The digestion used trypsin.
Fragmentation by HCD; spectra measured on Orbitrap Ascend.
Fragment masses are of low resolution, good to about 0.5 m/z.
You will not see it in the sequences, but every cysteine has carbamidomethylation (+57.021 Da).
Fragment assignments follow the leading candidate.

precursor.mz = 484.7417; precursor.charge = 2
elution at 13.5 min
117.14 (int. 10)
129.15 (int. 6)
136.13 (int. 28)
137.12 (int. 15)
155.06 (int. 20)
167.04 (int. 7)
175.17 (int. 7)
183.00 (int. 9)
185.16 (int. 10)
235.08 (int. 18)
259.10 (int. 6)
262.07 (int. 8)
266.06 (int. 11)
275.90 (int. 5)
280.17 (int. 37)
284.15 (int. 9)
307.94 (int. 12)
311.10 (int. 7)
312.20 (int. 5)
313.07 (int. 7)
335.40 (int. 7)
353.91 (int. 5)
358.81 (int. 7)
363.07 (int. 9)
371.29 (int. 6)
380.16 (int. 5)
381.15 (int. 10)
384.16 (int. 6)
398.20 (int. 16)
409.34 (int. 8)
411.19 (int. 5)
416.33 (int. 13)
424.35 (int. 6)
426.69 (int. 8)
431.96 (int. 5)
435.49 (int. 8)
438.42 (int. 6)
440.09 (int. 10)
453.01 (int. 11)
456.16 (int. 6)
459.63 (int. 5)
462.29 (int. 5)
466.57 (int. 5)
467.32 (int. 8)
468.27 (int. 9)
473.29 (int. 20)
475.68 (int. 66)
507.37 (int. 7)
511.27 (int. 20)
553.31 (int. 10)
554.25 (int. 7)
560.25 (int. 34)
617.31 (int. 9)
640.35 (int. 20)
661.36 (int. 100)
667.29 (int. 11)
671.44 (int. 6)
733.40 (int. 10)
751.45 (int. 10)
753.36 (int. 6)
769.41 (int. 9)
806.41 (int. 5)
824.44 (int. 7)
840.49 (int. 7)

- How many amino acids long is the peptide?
  The peptide has 8 residues.

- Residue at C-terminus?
  Residue: lysine (K).

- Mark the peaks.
  * 155.06 = y1 +K(+8)
* 284.15 = y2 +E
* 398.20 = y3 +N
* 511.27 = y4 +L
* 640.35 = y5 +E
* 769.41 = y6 +E
* 840.49 = y7 +A
* 380.16 = y3-H2O
* 381.15 = y3-NH3
* 183.00 = b2-NH3
* 311.10 = b3-H2O
* 440.09 = b4-H2O
* 553.31 = b5-H2O
* 667.29 = b6-H2O
* 475.68 = parent-H2O^2

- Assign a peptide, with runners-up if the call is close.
  QAEELNEK(+8) [very strong, 99%]

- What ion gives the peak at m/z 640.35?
  m/z 640.35 = y5; the last 5 residues (ELNEK), charge 1+.

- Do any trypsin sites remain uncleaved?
  The peptide contains none.

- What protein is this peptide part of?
  ATP-dependent DNA helicase Q1 (RECQL, P46063), residues 502 to 509.

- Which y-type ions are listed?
  y1, y2, y3, y4, y5, y6 and y7.